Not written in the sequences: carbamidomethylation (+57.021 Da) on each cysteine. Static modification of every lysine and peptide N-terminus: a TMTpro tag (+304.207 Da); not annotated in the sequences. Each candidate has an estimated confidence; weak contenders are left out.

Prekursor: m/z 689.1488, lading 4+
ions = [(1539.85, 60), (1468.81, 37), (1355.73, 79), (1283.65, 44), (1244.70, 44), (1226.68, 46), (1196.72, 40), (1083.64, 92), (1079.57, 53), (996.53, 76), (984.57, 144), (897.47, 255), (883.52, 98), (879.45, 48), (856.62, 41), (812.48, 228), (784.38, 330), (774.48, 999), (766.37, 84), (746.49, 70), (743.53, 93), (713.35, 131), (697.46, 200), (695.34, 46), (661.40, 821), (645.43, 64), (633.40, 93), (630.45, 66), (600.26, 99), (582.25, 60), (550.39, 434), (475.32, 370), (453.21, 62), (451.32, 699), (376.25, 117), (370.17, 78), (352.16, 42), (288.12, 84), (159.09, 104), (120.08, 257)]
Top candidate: AVWLPGSQTELAIVTADFVK (0.99)
PTMs: only the fixed ones; Chemical formula: C116[13C]14H207N25[15N]4O35; Theoretical neutral mass: 2752.5660 Da; Intensity explained: 78%; Bonds covered: 13 of 19; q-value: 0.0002; Observed mass: 2752.566 Da; Residues whose order the peaks leave open: P5-T9, E10-A12
Peak annotations: 451.32 (y1); 550.39 (y2); 697.46 (y3); 812.48 (y4); 883.52 (y5); 984.57 (y6); 1083.64 (y7); 1196.72 (y8); 376.25 (b1); 475.32 (b2); 661.40 (b3); 774.48 (b4); 1244.70 (b9); 1226.68 (b9-H2O); 1355.73 (b10-H2O); 1468.81 (b11-H2O); 1539.85 (b12-H2O); 633.40 (a3); 746.49 (a4); 288.12 (internal TAD); 370.17 (internal PGSQ); 600.26 (internal PGSQTE); 120.08 (Imm-F); 159.09 (Imm-W)

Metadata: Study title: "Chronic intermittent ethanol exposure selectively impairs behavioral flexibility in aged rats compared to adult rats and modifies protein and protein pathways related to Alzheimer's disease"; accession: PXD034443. In terms of species, the sample is from Rattus norvegicus. The sample: material: hippocampus; time: aged (70 weeks old at start); tmt mix: ethanol gavage and water gavage rats; fraction: 12. The protein sample was treated with trypsin for digestion. Acquired on Q Exactive HF.